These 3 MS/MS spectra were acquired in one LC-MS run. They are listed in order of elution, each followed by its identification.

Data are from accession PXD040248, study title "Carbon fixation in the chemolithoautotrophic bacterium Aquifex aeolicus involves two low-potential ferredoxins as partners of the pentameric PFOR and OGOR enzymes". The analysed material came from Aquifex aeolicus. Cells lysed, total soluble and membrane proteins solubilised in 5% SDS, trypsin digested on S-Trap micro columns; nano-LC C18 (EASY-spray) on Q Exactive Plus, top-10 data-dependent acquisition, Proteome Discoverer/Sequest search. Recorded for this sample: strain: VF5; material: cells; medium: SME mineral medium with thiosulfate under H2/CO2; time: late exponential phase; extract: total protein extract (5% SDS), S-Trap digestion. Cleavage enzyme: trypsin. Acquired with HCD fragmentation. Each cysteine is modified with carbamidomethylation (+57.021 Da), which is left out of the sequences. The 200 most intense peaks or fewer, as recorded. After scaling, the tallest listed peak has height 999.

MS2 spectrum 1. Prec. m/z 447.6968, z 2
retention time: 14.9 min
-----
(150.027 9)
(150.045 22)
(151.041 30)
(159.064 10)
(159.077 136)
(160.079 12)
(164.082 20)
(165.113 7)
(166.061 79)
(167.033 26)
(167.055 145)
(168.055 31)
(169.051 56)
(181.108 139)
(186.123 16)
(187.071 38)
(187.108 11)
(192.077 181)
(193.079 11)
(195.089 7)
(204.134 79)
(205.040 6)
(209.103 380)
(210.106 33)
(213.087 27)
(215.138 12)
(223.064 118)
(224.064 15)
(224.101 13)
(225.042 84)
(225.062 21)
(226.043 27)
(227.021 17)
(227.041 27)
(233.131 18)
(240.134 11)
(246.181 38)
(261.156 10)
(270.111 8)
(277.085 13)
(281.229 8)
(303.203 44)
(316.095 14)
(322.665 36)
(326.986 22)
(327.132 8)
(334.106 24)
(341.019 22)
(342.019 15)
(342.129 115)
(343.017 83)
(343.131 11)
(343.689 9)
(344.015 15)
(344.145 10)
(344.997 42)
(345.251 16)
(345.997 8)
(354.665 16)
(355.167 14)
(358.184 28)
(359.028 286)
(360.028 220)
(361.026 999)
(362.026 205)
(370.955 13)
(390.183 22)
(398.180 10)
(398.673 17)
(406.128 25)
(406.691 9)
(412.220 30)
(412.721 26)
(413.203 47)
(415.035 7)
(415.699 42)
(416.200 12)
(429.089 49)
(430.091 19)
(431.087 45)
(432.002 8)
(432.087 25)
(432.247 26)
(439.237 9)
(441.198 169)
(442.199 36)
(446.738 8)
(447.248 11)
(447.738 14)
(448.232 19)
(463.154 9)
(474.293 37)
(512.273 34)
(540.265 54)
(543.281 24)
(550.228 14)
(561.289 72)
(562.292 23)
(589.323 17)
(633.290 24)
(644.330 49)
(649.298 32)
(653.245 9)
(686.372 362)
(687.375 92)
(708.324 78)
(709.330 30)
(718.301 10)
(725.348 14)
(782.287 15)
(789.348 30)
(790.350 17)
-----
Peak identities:
| m/z | ion |
|---|---|
| 159.077 | a2 |
| 160.079 | a2 iso1 |
| 186.123 | y2-H2O |
| 187.071 | b2 |
| 187.108 | y2-NH3 |
| 204.134 | y2 |
| 270.111 | b3-CH4SO |
| 303.203 | y3 |
| 316.095 | b3-H2O |
| 322.665 | y6-CH4SO++ |
| 334.106 | b3 |
| 354.665 | y6++ |
| 355.167 | y6++ iso1 |
| 358.184 | y7-CH4SO++ |
| 390.183 | y7++ |
| 415.699 | precursor-CH4SO++ |
| 416.200 | precursor-CH4SO++ iso1 |
| 432.247 | y4 |
| 463.154 | b4 |
| 543.281 | y5-H2O |
| 561.289 | y5 |
| 562.292 | y5 iso1 |
| 708.324 | y6 |
| 709.330 | y6 iso1 |
Candidate: DAM(ox)EEVGK 90%
Formula: C35H59N9O16S
Cleavage: one end was not made by the enzyme
Stretches of unproven order: G7-K8

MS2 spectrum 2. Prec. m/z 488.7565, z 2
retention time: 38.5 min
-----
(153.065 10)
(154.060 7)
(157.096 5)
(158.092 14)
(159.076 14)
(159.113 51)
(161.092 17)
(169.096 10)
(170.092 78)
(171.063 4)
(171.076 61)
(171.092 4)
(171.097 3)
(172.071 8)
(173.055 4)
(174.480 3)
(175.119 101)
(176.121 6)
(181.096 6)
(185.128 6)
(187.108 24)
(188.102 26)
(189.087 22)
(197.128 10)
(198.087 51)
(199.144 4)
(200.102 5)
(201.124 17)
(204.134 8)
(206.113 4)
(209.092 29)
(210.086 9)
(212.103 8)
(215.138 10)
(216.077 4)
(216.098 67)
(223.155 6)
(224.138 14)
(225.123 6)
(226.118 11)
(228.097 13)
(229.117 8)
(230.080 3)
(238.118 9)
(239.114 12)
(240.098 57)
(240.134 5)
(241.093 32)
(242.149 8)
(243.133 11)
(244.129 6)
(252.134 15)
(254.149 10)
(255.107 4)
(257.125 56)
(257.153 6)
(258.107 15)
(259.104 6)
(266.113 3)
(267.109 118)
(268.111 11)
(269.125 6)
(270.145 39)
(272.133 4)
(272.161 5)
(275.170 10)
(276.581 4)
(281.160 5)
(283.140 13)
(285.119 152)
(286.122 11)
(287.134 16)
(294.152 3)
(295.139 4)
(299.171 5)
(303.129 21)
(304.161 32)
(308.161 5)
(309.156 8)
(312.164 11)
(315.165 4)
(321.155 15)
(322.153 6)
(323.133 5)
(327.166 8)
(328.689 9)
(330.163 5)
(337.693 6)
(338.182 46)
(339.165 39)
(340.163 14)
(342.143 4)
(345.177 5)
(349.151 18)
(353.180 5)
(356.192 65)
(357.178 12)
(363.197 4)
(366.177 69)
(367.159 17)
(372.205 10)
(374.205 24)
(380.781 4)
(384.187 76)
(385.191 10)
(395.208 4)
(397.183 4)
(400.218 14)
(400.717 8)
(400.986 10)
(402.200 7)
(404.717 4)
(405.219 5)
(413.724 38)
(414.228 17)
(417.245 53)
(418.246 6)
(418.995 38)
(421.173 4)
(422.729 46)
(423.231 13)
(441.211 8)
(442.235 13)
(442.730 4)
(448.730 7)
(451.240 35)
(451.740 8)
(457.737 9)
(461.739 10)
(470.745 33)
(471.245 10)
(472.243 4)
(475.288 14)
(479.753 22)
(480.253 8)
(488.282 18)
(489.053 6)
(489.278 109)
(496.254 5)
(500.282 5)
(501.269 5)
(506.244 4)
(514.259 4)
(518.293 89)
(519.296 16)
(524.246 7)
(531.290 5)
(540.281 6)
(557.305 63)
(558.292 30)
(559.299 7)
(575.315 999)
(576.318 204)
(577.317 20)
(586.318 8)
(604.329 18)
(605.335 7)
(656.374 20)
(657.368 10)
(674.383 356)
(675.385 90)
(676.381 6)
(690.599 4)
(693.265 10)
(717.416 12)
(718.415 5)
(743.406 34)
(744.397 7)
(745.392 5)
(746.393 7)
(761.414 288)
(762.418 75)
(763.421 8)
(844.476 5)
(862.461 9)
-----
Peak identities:
| m/z | ion |
|---|---|
| 157.096 | int VG |
| 158.092 | y1-NH3 |
| 159.076 | int GT |
| 159.113 | int SV-CO |
| 161.092 | int TS-CO |
| 169.096 | int SV-H2O |
| 171.076 | int TS-H2O |
| 175.119 | y1 |
| 176.121 | y1 iso1 |
| 187.108 | int SV |
| 188.102 | a3 |
| 189.087 | int TS |
| 197.128 | int TL-H2O |
| 198.087 | b3-H2O |
| 215.138 | int TL |
| 216.098 | b3 |
| 225.123 | int LE-H2O |
| 226.118 | int SVG-H2O |
| 243.133 | int LE |
| 244.129 | int SVG |
| 254.149 | int GTL-H2O |
| 272.161 | int GTL |
| 285.119 | b4-H2O |
| 286.122 | b4-H2O iso1 |
| 287.134 | y2-NH3 |
| 303.129 | b4 |
| 304.161 | y2 |
| 328.689 | y6-H2O++ |
| 337.693 | y6++ |
| 345.177 | int GTSV |
| 372.205 | y7-H2O++ |
| 374.205 | a5 |
| 384.187 | b5-H2O |
| 385.191 | b5-H2O iso1 |
| 400.218 | y3-NH3 |
| 402.200 | b5 |
| 417.245 | y3 |
| 418.246 | y3 iso1 |
| 422.729 | y8-H2O++ |
| 423.231 | y8-H2O++ iso1 |
| 441.211 | b6-H2O |
| 451.240 | y9-H2O++ |
| 451.740 | y9-H2O++ iso1 |
| 479.753 | precursor-H2O++ |
| 480.253 | precursor-H2O++ iso1 |
| 500.282 | y4-H2O |
| 501.269 | y4-NH3 |
| 518.293 | y4 |
| 519.296 | y4 iso1 |
| 557.305 | y5-H2O |
| 558.292 | y5-NH3 |
| 559.299 | y5-NH3 iso1 |
| 575.315 | y5 |
| 576.318 | y5 iso1 |
| 577.317 | y5 iso2 |
| 656.374 | y6-H2O |
| 674.383 | y6 |
| 675.385 | y6 iso1 |
| 743.406 | y7-H2O |
| 761.414 | y7 |
| 762.418 | y7 iso1 |
| 763.421 | y7 iso2 |
| 862.461 | y8 |
Candidate: GGTSVGTLER 99%
Formula: C39H69N13O16
Cleavage: one end was not made by the enzyme
Stretches of unproven order: none

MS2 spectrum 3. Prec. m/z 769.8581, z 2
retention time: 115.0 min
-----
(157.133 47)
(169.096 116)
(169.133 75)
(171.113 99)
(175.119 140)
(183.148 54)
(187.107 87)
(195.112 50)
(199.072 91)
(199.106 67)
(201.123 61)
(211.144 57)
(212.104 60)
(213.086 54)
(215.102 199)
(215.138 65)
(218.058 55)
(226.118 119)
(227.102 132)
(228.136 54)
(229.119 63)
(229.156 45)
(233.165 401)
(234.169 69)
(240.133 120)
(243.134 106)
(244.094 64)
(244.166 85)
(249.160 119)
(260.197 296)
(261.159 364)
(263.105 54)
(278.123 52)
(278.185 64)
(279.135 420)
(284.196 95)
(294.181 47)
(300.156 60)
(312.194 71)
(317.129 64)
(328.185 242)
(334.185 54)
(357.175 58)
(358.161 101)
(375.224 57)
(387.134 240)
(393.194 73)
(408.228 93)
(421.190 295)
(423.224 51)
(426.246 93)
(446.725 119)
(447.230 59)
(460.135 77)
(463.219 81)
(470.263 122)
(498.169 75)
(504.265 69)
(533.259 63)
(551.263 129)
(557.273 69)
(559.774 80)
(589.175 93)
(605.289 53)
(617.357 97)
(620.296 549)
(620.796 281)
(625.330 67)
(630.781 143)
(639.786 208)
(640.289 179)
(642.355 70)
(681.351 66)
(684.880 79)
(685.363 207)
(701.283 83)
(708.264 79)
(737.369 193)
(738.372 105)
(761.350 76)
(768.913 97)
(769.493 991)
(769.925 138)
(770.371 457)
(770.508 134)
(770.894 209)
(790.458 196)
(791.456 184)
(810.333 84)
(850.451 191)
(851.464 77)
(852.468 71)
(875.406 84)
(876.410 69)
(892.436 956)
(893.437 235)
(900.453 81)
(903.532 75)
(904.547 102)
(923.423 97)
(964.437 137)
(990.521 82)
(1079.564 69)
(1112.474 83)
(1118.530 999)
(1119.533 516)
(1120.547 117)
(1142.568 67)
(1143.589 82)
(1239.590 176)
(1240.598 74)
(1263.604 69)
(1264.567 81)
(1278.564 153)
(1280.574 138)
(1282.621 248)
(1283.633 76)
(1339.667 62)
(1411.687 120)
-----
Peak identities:
| m/z | ion |
|---|---|
| 233.165 | a2 |
| 234.169 | a2 iso1 |
| 261.159 | b2 |
| 294.181 | y2 |
| 387.134 | int CPE |
| 393.194 | a3 |
| 408.228 | y3 |
| 421.190 | b3 |
| 446.725 | y7++ |
| 447.230 | y7++ iso1 |
| 551.263 | y9-NH3++ |
| 559.774 | y9++ |
| 630.781 | y10-H2O++ |
| 639.786 | y10++ |
| 640.289 | y10++ iso1 |
| 681.351 | y5 |
| 761.350 | precursor-NH3++ |
| 875.406 | y7-NH3 |
| 876.410 | y7-NH3 iso1 |
| 892.436 | y7 |
| 893.437 | y7 iso1 |
| 1118.530 | y9 |
| 1119.533 | y9 iso1 |
| 1278.564 | y10 |
Candidate: LFCPEPNCLNFK 98%
Formula: C69H103N17O19S2
Cleavage: one end was not made by the enzyme
Stretches of unproven order: L1-F2, P4-E5, P6-N7, C8-L9, F11-K12